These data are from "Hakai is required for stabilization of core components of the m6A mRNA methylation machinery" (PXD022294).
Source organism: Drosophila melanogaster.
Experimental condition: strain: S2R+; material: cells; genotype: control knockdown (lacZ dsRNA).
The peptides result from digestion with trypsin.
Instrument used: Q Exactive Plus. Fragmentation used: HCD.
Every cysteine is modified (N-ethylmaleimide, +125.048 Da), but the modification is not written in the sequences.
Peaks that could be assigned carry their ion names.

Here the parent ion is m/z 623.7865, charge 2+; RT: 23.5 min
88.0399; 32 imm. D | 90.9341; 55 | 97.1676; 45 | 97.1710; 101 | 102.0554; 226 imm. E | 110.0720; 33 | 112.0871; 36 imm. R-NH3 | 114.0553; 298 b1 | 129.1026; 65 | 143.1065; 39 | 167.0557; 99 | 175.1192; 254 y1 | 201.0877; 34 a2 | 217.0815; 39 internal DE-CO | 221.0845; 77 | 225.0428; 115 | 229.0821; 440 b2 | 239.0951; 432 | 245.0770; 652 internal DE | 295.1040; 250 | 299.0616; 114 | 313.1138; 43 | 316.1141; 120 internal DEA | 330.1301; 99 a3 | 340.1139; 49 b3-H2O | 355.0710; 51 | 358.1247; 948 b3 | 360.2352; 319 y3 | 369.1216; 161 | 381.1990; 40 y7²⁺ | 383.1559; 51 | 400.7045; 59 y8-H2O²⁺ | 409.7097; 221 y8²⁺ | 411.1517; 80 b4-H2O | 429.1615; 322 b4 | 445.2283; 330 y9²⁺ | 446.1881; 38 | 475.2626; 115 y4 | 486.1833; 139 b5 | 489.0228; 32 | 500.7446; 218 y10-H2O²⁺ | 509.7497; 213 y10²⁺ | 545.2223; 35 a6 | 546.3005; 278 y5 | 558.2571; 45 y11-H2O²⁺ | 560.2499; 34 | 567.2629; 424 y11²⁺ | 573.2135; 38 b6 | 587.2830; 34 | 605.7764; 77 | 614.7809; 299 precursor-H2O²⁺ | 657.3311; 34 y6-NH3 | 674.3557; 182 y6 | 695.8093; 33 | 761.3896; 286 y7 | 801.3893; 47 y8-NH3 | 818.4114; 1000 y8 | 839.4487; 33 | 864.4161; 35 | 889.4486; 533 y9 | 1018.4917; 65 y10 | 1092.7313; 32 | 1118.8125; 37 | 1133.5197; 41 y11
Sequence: (ac)-ADEAGSQADGKR
Chance of being right: 0.99
Competing matches: none in contention
Modifications: acetylation on the N-terminus; Elemental formula: C48H79N17O22; Monoisotopic mass: 1245.5586 Da; Intensity explained: 80%; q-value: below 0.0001; Taxon: Drosophila melanogaster; Observed mass: 1245.558 Da; Stretches of unproven order: G10-K11